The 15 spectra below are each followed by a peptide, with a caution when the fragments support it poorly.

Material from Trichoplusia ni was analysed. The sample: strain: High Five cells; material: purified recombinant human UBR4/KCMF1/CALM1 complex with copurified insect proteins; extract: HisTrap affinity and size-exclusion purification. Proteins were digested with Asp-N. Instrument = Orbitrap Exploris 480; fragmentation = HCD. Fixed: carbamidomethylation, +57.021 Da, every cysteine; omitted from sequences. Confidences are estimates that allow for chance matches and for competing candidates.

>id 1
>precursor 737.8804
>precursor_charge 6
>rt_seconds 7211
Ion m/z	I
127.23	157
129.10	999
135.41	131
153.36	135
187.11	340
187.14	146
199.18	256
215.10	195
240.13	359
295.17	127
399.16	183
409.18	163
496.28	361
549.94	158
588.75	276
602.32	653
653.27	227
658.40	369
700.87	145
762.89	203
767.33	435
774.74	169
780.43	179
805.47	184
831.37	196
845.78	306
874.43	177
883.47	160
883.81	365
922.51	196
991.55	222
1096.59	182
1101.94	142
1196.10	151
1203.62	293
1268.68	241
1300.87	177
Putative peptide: DKRAGECTEEEVEKIITIMSNPRQYKIPDWFLNRQK
Probability correct: 90%
Alternative assignments: none
Annotation: 658.40 -> y5, 805.47 -> y6, 991.55 -> y7, 496.28 -> y7^2, 1203.62 -> y9, 602.32 -> y9^2, 845.78 -> y20^3, 883.47 -> y21^3, 409.18 -> b7^2, 588.75 -> b10^2, 653.27 -> b11^2, 767.33 -> b13^2, 831.37 -> b14^2, 129.10 -> y1-H2O, 399.16 -> internal PDW, 883.81 -> y21^3 isotope

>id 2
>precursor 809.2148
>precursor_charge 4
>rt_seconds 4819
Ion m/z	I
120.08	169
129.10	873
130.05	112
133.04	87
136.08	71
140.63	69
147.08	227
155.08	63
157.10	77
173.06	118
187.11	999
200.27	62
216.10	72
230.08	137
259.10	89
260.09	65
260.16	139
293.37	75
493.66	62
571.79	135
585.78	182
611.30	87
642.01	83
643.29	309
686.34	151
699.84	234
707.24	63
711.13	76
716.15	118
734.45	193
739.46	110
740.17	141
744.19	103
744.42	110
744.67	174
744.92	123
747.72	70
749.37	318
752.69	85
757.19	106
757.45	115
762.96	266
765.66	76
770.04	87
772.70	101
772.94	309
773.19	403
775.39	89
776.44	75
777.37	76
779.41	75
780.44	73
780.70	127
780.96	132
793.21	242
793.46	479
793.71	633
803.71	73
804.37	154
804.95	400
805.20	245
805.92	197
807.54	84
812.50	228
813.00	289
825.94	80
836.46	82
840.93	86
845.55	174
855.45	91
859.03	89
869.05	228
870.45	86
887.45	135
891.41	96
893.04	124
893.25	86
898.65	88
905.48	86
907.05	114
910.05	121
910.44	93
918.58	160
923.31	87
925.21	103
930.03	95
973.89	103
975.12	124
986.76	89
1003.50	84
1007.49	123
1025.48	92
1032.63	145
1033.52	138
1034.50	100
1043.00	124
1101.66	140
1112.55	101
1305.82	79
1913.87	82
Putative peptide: DAKM(+15.99)DKSQIHDIVLVGGSTRIPKVQKLLQ
Probability correct: 90%
Alternative assignments: none
Annotation: 147.08 -> y1, 260.16 -> y2, 734.45 -> y13^2, 762.96 -> y14^2, 812.50 -> y15^2, 869.05 -> y16^2, 918.58 -> y17^2, 975.12 -> y18^2, 1032.63 -> y19^2, 973.89 -> y26^3, 585.78 -> b10^2, 643.29 -> b11^2, 699.84 -> b12^2, 749.37 -> b13^2, 805.92 -> b14^2, 855.45 -> b15^2, 130.05 -> y1-NH3, 910.05 -> y17-NH3^2, 793.21 -> p-CH4SO^4, 804.95 -> p-NH3^4, 793.46 -> p-CH4SO^4 isotope, 793.71 -> p-CH4SO^4 2nd isotope, 805.20 -> p-NH3^4 isotope, 813.00 -> y15^2 isotope

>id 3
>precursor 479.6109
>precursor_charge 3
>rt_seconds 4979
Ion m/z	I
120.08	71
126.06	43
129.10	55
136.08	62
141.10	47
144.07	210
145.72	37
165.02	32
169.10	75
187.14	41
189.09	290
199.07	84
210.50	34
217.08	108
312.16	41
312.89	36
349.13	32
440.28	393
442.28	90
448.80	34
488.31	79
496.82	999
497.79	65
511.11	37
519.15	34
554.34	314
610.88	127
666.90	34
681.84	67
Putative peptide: DTLDPALLRPGRL
Probability correct: 90%
Alternative assignments: none
Annotation: 442.28 -> y4, 496.82 -> y9^2, 554.34 -> y10^2, 610.88 -> y11^2, 217.08 -> b2, 488.31 -> y9-NH3^2, 199.07 -> b2-H2O, 312.16 -> b3-H2O, 189.09 -> a2, 141.10 -> internal PA-CO, 169.10 -> internal PA

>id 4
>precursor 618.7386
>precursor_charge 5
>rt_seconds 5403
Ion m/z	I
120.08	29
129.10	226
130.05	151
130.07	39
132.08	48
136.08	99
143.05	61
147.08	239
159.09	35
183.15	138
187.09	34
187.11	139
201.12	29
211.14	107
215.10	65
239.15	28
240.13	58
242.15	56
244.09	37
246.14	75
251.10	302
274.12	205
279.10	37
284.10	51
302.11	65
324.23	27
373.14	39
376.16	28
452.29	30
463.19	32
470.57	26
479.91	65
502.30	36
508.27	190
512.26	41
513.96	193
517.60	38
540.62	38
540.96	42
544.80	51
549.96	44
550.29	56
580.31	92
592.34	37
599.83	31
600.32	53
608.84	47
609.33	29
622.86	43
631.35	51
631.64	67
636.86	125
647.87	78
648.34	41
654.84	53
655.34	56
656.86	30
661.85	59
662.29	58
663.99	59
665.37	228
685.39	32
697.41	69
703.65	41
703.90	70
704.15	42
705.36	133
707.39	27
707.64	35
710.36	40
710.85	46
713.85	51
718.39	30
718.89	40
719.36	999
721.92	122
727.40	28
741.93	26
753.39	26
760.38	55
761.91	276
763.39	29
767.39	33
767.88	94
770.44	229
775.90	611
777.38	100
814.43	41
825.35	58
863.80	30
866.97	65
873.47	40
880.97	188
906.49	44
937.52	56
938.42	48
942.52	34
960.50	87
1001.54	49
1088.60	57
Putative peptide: DYFERAKRLEEIPLLQKSLEEKQVQ
Probability correct: 99%
Alternative assignments: none
Annotation: 147.08 -> y1, 246.14 -> y2, 502.30 -> y4, 631.35 -> y5, 760.38 -> y6, 873.47 -> y7, 960.50 -> y8, 1088.60 -> y9, 544.80 -> y9^2, 665.37 -> y11^2, 721.92 -> y12^2, 770.44 -> y13^2, 513.96 -> y13^3, 279.10 -> b2, 654.84 -> b10^2, 719.36 -> b11^2, 479.91 -> b11^3, 775.90 -> b12^2, 517.60 -> b12^3, 549.96 -> b13^3, 880.97 -> b14^2, 937.52 -> b15^2, 1001.54 -> b16^2, 130.05 -> y1-NH3, 599.83 -> y10-H2O^2, 600.32 -> y10-NH3^2, 656.86 -> y11-NH3^2, 710.36 -> b11-H2O^2, 710.85 -> b11-NH3^2, 767.39 -> b12-NH3^2, 251.10 -> a2, 183.15 -> internal IP-CO, 201.12 -> internal SL, 211.14 -> internal IP, 242.15 -> internal LQ, 324.23 -> internal IPL, 452.29 -> internal PLLQ, 120.08 -> imm. F, 136.08 -> imm. Y, 550.29 -> b13^3 isotope, 655.34 -> b10^2 isotope

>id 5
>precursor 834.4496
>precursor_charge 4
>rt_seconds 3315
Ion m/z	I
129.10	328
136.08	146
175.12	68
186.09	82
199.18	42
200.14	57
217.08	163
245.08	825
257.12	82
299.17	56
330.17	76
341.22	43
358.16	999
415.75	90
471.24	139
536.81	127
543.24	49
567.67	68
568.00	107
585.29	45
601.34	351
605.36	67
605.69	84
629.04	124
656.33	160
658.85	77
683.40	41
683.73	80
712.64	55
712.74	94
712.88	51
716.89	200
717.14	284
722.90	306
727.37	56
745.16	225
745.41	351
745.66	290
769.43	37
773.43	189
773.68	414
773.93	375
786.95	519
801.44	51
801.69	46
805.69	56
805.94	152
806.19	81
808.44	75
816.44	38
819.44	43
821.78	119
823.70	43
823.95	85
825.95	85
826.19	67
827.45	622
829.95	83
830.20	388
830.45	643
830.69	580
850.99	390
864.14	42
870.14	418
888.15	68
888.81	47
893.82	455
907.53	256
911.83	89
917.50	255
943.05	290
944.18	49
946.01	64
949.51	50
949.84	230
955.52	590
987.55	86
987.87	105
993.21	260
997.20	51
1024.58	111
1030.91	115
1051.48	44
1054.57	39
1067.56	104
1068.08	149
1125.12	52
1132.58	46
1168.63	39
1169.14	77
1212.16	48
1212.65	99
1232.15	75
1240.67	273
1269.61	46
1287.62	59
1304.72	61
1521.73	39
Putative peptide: DELINAAKGSSNSYAIKKKDELERVAKSNR
Probability correct: 99%
Alternative assignments: none
Annotation: 175.12 -> y1, 415.75 -> y7^2, 536.81 -> y9^2, 601.34 -> y10^2, 658.85 -> y11^2, 722.90 -> y12^2, 786.95 -> y13^2, 850.99 -> y14^2, 567.67 -> y14^3, 907.53 -> y15^2, 605.36 -> y15^3, 943.05 -> y16^2, 629.04 -> y16^3, 1024.58 -> y17^2, 683.40 -> y17^3, 1125.12 -> y19^2, 1168.63 -> y20^2, 1212.16 -> y21^2, 808.44 -> y21^3, 1240.67 -> y22^2, 827.45 -> y22^3, 1304.72 -> y23^2, 870.14 -> y23^3, 893.82 -> y24^3, 917.50 -> y25^3, 955.52 -> y26^3, 993.21 -> y27^3, 745.16 -> y27^4, 1030.91 -> y28^3, 773.43 -> y28^4, 805.69 -> y29^4, 245.08 -> b2, 358.16 -> b3, 471.24 -> b4, 585.29 -> b5, 656.33 -> b6, 727.37 -> b7, 1287.62 -> b13, 1521.73 -> b15, 946.01 -> b18^2, 1067.56 -> b20^2, 1232.15 -> y22-NH3^2, 1269.61 -> b13-H2O, 217.08 -> a2, 330.17 -> a3, 829.95 -> p-H2O^4, 830.20 -> p-NH3^4, 186.09 -> internal NA, 200.14 -> internal AK, 257.12 -> internal NAA, 299.17 -> internal INA, 341.22 -> internal LIN, 136.08 -> imm. Y, 568.00 -> y14^3 isotope, 605.69 -> y15^3 isotope, 683.73 -> y17^3 isotope, 745.41 -> y27^4 isotope, 745.66 -> y27^4 2nd isotope, 773.68 -> y28^4 isotope, 773.93 -> y28^4 2nd isotope, 805.94 -> y29^4 isotope, 806.19 -> y29^4 2nd isotope, 830.45 -> p-NH3^4 isotope, 830.69 -> p-NH3^4 2nd isotope, 1169.14 -> y20^2 isotope, 1212.65 -> y21^2 isotope

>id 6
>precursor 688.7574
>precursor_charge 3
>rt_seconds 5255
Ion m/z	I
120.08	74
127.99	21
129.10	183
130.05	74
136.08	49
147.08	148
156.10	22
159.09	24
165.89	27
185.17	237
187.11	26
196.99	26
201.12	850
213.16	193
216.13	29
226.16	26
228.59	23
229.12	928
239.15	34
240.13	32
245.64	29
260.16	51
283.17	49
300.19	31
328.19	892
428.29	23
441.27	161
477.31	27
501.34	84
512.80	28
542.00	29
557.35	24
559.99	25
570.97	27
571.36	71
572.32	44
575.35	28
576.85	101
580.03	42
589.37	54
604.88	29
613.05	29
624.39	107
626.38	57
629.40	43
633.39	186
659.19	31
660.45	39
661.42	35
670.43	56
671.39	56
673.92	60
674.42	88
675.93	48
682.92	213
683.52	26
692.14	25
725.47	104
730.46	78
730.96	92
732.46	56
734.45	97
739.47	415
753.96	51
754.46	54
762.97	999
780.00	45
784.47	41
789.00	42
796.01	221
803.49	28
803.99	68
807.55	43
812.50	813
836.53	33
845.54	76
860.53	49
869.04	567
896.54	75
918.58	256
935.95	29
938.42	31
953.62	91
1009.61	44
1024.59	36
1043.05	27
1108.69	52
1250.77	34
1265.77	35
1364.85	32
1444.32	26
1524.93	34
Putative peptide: DIVLVGGSTRIPKVQKLLQ
Probability correct: 50%
Alternative assignments: DLVLVGGSTRIPKVQKLLQ (confidence 50%)
Annotation for the leading candidate: 147.08 -> y1, 260.16 -> y2, 501.34 -> y4, 629.40 -> y5, 953.62 -> y8, 477.31 -> y8^2, 734.45 -> y13^2, 1524.93 -> y14, 762.97 -> y14^2, 812.50 -> y15^2, 869.04 -> y16^2, 918.58 -> y17^2, 229.12 -> b2, 328.19 -> b3, 441.27 -> b4, 130.05 -> y1-NH3, 753.96 -> y14-H2O^2, 754.46 -> y14-NH3^2, 803.49 -> y15-H2O^2, 803.99 -> y15-NH3^2, 860.53 -> y16-NH3^2, 201.12 -> a2, 300.19 -> a3, 185.17 -> internal IV-CO, 213.16 -> internal IV, 226.16 -> internal PK

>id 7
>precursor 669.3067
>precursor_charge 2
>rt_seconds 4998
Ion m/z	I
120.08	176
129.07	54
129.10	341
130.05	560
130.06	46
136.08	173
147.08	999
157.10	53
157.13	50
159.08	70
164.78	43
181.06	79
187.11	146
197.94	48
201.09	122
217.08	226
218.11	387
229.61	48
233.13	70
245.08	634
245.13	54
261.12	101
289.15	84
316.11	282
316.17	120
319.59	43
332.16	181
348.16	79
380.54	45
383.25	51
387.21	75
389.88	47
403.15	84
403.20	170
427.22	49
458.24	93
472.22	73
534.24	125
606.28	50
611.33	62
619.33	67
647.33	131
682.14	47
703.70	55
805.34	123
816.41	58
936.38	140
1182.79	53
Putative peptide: DEASPYAAMLAAQ
Probability correct: 99%
Alternative assignments: none
Annotation: 147.08 -> y1, 218.11 -> y2, 289.15 -> y3, 245.08 -> b2, 316.11 -> b3, 403.15 -> b4, 805.34 -> b8, 936.38 -> b9, 129.07 -> y1-H2O, 130.05 -> y1-NH3, 201.09 -> y2-NH3, 217.08 -> a2, 159.08 -> internal AS, 233.13 -> internal PY-CO, 245.13 -> internal ML, 261.12 -> internal PY, 316.17 -> internal AML, 332.16 -> internal PYA, 348.16 -> internal SPY, 387.21 -> internal AAML, 403.20 -> internal PYAA, 534.24 -> internal PYAAM, 647.33 -> internal PYAAML, 136.08 -> imm. Y

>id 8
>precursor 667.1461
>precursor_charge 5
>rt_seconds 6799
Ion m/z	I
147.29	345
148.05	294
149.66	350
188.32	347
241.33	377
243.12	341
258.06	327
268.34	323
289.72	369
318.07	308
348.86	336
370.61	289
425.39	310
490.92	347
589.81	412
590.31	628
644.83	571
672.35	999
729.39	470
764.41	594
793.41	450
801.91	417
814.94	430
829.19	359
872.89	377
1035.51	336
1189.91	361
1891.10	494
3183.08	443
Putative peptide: DLAKVQRAVCM(+15.99)LSNTTAIAEAWARLDHKF
Probability correct: 60%
Alternative assignments: none
Annotation: 672.35 -> y11^2, 764.41 -> y13^2, 814.94 -> y14^2, 644.83 -> b11^2, 801.91 -> b14^2

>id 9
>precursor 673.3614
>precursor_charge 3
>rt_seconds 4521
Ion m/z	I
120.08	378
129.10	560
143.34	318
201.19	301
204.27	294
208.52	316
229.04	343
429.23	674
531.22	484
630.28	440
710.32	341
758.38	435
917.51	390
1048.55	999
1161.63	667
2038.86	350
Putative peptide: DSRGDVKVIMATNRIETL
Probability correct: 90%
Alternative assignments: none
Annotation: 917.51 -> y8, 1048.55 -> y9, 1161.63 -> y10, 531.22 -> b5, 630.28 -> b6, 758.38 -> b7, 429.23 -> b8^2

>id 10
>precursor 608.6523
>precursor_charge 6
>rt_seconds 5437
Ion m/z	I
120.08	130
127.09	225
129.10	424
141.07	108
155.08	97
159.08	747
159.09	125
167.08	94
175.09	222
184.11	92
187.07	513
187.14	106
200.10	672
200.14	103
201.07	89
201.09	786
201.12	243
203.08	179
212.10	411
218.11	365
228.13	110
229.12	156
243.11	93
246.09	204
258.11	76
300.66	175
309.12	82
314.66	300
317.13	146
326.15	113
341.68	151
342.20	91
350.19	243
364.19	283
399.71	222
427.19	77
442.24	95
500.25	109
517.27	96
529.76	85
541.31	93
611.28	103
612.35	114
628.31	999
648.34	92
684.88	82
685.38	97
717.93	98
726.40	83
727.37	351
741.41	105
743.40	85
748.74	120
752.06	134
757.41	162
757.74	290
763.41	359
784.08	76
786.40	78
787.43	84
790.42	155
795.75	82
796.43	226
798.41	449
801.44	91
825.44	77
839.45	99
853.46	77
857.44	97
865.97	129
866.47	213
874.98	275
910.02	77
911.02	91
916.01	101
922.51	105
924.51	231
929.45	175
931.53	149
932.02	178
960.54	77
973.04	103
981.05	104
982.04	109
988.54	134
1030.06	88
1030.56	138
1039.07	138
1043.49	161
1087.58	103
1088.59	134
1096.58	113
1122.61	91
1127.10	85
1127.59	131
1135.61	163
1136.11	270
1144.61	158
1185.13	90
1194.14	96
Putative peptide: DAAKNQVAMNPNNTIFDAKRLIGRKFEDATVQA
Probability correct: 90%
Alternative assignments: none
Annotation: 218.11 -> y2, 187.07 -> b2, 258.11 -> b3, 500.25 -> b5, 628.31 -> b6, 314.66 -> b6^2, 727.37 -> b7, 364.19 -> b7^2, 798.41 -> b8, 399.71 -> b8^2, 929.45 -> b9, 1043.49 -> b10, 200.10 -> y2-H2O, 201.09 -> y2-NH3, 611.28 -> b6-NH3, 159.08 -> a2, 317.13 -> internal AMN, 326.15 -> internal NPN, 427.19 -> internal PNNT, 442.24 -> internal AKNQ, 120.08 -> imm. F

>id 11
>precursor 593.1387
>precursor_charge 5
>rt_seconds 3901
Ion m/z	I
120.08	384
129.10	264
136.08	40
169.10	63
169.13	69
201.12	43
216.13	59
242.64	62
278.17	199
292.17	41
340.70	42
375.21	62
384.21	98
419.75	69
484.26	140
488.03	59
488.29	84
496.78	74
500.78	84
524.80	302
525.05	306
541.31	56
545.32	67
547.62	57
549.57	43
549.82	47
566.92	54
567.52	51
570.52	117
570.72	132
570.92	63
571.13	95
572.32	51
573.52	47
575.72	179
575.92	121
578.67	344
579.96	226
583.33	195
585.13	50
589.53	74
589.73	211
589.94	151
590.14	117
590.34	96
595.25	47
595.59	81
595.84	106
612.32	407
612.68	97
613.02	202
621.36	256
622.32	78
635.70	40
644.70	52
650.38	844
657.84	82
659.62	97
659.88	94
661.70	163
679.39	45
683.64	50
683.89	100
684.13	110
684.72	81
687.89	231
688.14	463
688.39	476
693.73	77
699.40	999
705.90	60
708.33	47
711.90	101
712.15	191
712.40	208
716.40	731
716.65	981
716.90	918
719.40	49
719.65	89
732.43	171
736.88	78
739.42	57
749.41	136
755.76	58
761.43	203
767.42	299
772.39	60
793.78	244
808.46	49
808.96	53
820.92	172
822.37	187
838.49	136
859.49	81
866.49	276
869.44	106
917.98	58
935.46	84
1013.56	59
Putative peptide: VNNRVPSVFSKTYVTPRRPFEKARL
Probability correct: 90%
Alternative assignments: none
Annotation: 578.67 -> y14^3, 621.36 -> y15^3, 650.38 -> y16^3, 699.40 -> y17^3, 732.43 -> y18^3, 761.43 -> y19^3, 793.78 -> y20^3, 484.26 -> b4, 242.64 -> b4^2, 583.33 -> b5, 292.17 -> b5^2, 340.70 -> b6^2, 767.42 -> b7, 384.21 -> b7^2, 866.49 -> b8, 1013.56 -> b9, 808.46 -> y13-NH3^2, 749.41 -> b7-H2O, 375.21 -> b7-H2O^2, 739.42 -> a7, 838.49 -> a8, 589.53 -> p-H2O^5, 589.73 -> p-NH3^5, 120.08 -> imm. F, 136.08 -> imm. Y, 589.94 -> p-NH3^5 isotope, 590.14 -> p-NH3^5 2nd isotope, 590.34 -> p-NH3^5 3rd isotope, 808.96 -> y13-NH3^2 isotope

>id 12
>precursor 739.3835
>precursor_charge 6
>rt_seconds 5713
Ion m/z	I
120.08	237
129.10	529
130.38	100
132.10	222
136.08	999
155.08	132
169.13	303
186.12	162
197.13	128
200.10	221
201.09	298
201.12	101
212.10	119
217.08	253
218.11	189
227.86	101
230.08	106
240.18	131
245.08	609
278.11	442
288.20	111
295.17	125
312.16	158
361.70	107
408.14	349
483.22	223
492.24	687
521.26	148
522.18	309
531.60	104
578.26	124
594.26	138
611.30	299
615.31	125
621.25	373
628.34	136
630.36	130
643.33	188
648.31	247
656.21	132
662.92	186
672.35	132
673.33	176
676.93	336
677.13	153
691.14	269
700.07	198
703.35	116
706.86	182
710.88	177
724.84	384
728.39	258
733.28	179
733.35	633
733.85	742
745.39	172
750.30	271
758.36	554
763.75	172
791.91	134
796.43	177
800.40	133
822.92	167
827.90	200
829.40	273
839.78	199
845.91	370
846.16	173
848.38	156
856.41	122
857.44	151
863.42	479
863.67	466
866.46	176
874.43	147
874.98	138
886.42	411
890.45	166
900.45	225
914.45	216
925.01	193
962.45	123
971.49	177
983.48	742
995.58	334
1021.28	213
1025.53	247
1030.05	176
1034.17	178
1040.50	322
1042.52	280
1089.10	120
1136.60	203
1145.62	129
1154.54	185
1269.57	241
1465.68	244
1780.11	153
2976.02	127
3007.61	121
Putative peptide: DTERLIGDAAKNQVAMNPNNTIFDAKRLIGRKFEDATVQA
Probability correct: 90%
Alternative assignments: none
Annotation: 218.11 -> y2, 733.35 -> y7, 217.08 -> b2, 615.31 -> b5, 728.39 -> b6, 900.45 -> b8, 971.49 -> b9, 1042.52 -> b10, 706.86 -> b13^2, 791.91 -> b15^2, 857.44 -> b16^2, 914.45 -> b17^2, 200.10 -> y2-H2O, 201.09 -> y2-NH3, 120.08 -> imm. F

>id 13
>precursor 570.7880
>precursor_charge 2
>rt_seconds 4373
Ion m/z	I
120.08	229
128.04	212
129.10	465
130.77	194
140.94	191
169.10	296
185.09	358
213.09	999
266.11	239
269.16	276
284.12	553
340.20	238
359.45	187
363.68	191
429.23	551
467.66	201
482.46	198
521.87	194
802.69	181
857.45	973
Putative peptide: DPAPATTFAHL
Probability correct: 90%
Alternative assignments: none
Annotation: 269.16 -> y2, 340.20 -> y3, 857.45 -> y8, 429.23 -> y8^2, 213.09 -> b2, 284.12 -> b3, 266.11 -> b3-H2O, 185.09 -> a2, 169.10 -> internal PA, 120.08 -> imm. F

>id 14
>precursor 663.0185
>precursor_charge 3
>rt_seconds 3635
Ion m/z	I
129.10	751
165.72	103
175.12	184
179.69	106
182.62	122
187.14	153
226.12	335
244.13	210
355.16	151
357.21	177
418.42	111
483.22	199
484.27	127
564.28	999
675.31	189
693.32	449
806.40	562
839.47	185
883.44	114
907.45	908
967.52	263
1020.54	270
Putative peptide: DKLKPQEQLTLEPYER
Probability correct: 99%
Alternative assignments: none
Annotation: 175.12 -> y1, 564.28 -> y4, 693.32 -> y5, 806.40 -> y6, 907.45 -> y7, 1020.54 -> y8, 244.13 -> b2, 357.21 -> b3, 839.47 -> b7, 967.52 -> b8, 484.27 -> b8^2, 675.31 -> y5-H2O, 226.12 -> b2-H2O, 355.16 -> internal PQE, 483.22 -> internal PQEQ

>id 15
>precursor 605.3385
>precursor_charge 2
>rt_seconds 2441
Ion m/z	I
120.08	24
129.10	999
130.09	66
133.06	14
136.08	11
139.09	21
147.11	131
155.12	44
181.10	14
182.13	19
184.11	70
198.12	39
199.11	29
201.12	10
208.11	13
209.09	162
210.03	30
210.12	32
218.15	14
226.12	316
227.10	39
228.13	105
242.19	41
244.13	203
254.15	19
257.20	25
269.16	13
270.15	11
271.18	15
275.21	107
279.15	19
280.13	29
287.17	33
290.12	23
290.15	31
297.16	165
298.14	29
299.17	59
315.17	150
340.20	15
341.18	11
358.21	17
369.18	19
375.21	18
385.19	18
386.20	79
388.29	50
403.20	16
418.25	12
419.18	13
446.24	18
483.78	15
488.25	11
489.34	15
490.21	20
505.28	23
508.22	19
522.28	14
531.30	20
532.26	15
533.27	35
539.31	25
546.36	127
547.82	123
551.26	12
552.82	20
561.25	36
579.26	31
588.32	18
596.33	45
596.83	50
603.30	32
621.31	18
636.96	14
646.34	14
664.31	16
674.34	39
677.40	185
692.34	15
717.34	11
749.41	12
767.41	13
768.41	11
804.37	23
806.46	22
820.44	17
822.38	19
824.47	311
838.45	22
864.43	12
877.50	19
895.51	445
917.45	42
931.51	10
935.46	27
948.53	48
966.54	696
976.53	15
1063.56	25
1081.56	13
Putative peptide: DKAAFMGTLKK
Probability correct: 99%
Alternative assignments: none
Annotation: 147.11 -> y1, 275.21 -> y2, 388.29 -> y3, 489.34 -> y4, 546.36 -> y5, 677.40 -> y6, 824.47 -> y7, 895.51 -> y8, 966.54 -> y9, 483.78 -> y9^2, 547.82 -> y10^2, 244.13 -> b2, 315.17 -> b3, 386.20 -> b4, 533.27 -> b5, 664.31 -> b6, 822.38 -> b8, 935.46 -> b9, 1063.56 -> b10, 129.10 -> y1-H2O, 130.09 -> y1-NH3, 257.20 -> y2-H2O, 806.46 -> y7-H2O, 877.50 -> y8-H2O, 948.53 -> y9-H2O, 539.31 -> y10-NH3^2, 226.12 -> b2-H2O, 227.10 -> b2-NH3, 297.16 -> b3-H2O, 298.14 -> b3-NH3, 369.18 -> b4-NH3, 804.37 -> b8-H2O, 917.45 -> b9-H2O, 287.17 -> a3, 358.21 -> a4, 505.28 -> a5, 596.33 -> p-H2O^2, 596.83 -> p-NH3^2, 242.19 -> internal LK, 271.18 -> internal KAA, 290.12 -> internal MGT, 290.15 -> internal AAF, 403.20 -> internal MGTL, 418.25 -> internal KAAF, 120.08 -> imm. F